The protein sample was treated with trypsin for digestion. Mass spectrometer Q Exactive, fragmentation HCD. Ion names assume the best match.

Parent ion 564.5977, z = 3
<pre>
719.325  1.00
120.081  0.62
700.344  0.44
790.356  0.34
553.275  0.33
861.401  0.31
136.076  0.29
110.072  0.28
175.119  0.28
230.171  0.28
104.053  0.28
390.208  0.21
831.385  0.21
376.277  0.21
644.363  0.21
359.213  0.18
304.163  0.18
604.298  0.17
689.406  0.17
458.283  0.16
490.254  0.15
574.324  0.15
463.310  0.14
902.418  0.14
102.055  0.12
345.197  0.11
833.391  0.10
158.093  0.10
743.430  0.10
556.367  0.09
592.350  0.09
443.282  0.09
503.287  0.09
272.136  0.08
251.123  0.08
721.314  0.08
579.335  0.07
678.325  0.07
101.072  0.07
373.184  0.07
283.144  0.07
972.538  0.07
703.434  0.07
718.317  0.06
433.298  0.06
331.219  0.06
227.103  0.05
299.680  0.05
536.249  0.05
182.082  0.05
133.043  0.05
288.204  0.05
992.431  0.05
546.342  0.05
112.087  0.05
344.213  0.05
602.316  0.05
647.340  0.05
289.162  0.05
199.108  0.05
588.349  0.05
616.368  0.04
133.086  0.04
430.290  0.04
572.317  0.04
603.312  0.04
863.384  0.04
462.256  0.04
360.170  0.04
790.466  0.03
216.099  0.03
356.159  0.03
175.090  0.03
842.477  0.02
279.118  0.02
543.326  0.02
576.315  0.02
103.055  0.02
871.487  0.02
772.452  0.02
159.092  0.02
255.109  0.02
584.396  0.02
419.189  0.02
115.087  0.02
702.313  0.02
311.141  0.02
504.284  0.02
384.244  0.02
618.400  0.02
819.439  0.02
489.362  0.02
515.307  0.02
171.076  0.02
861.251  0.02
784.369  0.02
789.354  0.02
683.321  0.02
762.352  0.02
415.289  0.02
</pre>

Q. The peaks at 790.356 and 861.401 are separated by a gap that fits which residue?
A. The spacing of 71.045 matches alanine (A), whose residue mass is 71.037.

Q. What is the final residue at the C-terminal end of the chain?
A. Arginine, R.

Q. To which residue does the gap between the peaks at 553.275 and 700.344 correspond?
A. Observed 147.069, residue mass 147.068, matched to phenylalanine (F).

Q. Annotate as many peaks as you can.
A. 175.12 [y1 +R] | 289.16 [y2 +N] | 390.21 [y3 +T] | 553.28 [y4 +Y] | 700.34 [y5 +F] | 831.39 [y6 +M] | 902.42 [y7 +A] | 359.21 [b1 +(tmt)-E] | 490.25 [b2 +M] | 604.30 [b3 +N] | 719.33 [b4 +D] | 790.36 [b5 +A] | 861.40 [b6 +A] | 992.43 [b7 +M] | 158.09 [y1-NH3] | 272.14 [y2-NH3] | 373.18 [y3-NH3] | 536.25 [y4-NH3] | 683.32 [y5-NH3] | 331.22 [a1] | 462.26 [a2] | 216.10 [internal TN] | 251.12 [internal MF-CO] | 279.12 [internal MF] | 283.14 [internal FY-CO] | 311.14 [internal FY] | 102.06 [imm E] | 104.05 [imm M] | 112.09 [imm R-NH3] | 120.08 [imm F] | 136.08 [imm Y] | 230.17 [whole tag]

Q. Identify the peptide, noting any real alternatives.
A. (tmt)-EMNDAAMFYTNR 99%
Probable second peptide in the scan: (tmt)-DIWVQEPESK(tmt), charge 3, m/z 563.65; its peaks: 376.28 [y1] | 458.28 [b2] | 463.31 [y2] | 592.35 [y3] | 644.36 [b3] | 689.41 [y4] | 743.43 [b4] | 871.49 [b5]